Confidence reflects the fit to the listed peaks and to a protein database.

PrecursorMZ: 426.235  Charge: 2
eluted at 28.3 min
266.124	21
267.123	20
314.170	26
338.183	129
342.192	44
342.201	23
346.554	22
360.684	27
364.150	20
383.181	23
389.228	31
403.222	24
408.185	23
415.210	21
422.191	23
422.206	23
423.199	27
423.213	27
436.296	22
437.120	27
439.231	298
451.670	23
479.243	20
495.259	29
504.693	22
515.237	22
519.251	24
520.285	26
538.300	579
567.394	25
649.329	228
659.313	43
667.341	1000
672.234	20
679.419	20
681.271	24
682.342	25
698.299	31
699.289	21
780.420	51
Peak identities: y2 +YR (338.183); y4 +SL (538.300); y5 +E (667.341); y6 +I (780.420); b3 +AIE (314.170); y4-H2O (520.285); y5-H2O (649.329)
Putative peptide: AIESLYR (confidence 50%) / ALESLYR (confidence 50%)

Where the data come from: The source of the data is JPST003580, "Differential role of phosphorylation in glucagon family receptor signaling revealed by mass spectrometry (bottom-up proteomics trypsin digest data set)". Organism of origin: Homo sapiens. The study asks which C-terminal tail residues of glucagon-family class B1 GPCRs (GCGR, GIPR, GLP-1R) become phosphorylated after agonist stimulation. In this bottom-up dataset, HEK293-derived cells transiently expressing FLAG-tagged GCGR or GIPR were stimulated for 10 min with 1 µM native peptide agonist or DMSO vehicle. In a further GCGR experiment, cells were treated with a biotinylated agonist or antagonist and the receptor was enriched on streptavidin. Receptors were immunoprecipitated or enriched and digested with trypsin for phosphopeptide quantification. Conditions of this sample: strain: FreeStyle 293-F; material: cells; treatment: vehicle (DMSO); time: 10 min. Protein cleavage by trypsin.